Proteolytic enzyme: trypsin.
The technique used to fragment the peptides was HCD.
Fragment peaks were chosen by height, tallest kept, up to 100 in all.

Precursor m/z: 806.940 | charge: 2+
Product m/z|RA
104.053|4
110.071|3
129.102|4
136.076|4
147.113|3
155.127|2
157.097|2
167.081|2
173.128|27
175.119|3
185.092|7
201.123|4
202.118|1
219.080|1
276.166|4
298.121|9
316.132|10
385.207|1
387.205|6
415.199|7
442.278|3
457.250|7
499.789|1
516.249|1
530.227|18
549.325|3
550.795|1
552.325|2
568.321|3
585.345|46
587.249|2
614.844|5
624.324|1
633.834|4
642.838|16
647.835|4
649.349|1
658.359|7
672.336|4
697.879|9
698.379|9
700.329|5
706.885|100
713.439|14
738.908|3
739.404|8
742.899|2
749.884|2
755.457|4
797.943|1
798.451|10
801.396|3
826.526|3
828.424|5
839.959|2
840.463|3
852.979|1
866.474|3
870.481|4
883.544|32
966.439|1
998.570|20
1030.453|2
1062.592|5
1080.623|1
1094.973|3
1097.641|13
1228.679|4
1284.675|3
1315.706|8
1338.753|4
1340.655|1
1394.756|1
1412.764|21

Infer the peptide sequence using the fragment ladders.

The precursor has m/z 806.940 and charge 2+, which gives a neutral mass of 1611.865 Da.

From the C-terminus, the y series, with water plus one proton (19.018) as its origin:
y1 147.113: +128.095 = K
y? 585.345: +438.232 = a gap, not read here
y? 713.439: +128.094 = K
y? 826.526: +113.087 = L/I
y? 883.544: +57.018 = G
y? 998.570: +115.026 = D
y? 1097.641: +99.071 = V
y? 1228.679: +131.038 = M
y? 1315.706: +87.027 = S
y? 1412.764: +97.058 = P
Mass difference, last y ion to MH+: 200.11 = perhaps L/I + S, or T + V (order unknown)

Series: b; read from: N-terminus; start: a proton (1.007):
b2 201.123: +200.116 = perhaps L/I + S, or T + V (order unknown)
b4 385.207: +184.084 = perhaps P + S (order unknown)
b5 516.249: +131.042 = M

Combined: [200.116]PSMVDGLK[438.232]K. These steps give only the mass of each gap. L = Leu or Ile.

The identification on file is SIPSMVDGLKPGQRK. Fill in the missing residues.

200.116: SI, 200.116 by calculation
438.232: PGQR, 438.234 by calculation
The peptide's calculated mass is 1611.877 Da.

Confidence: confident, 99%
Annotated peaks:
- 104.053: imm M
- 129.102: y1-H2O
- 147.113: y1
- 157.097: PS-CO internal
- 167.081: PS-H2O internal
- 173.128: a2
- 185.092: PS internal
- 201.123: b2
- 219.080: SM internal
- 298.121: PSM-H2O internal
- 316.132: PSM internal
- 385.207: b4
- 415.199: PSMV internal
- 442.278: y8++
- 499.789: y9++
- 516.249: b5
- 530.227: PSMVD internal
- 549.325: y10++
- 568.321: y5-NH3
- 585.345: y5
- 587.249: PSMVDG internal
- 614.844: y11++
- 649.349: y12-H2O++
- 658.359: y12++
- 697.879: y13-H2O++
- 698.379: y13-NH3++
- 706.885: y13++
- 713.439: y6
- 797.943: prec-H2O++
- 826.526: y7
- 883.544: y8
- 998.570: y9
- 1080.623: y10-NH3
- 1097.641: y10
- 1228.679: y11
- 1315.706: y12
- 1394.756: y13-H2O
- 1412.764: y13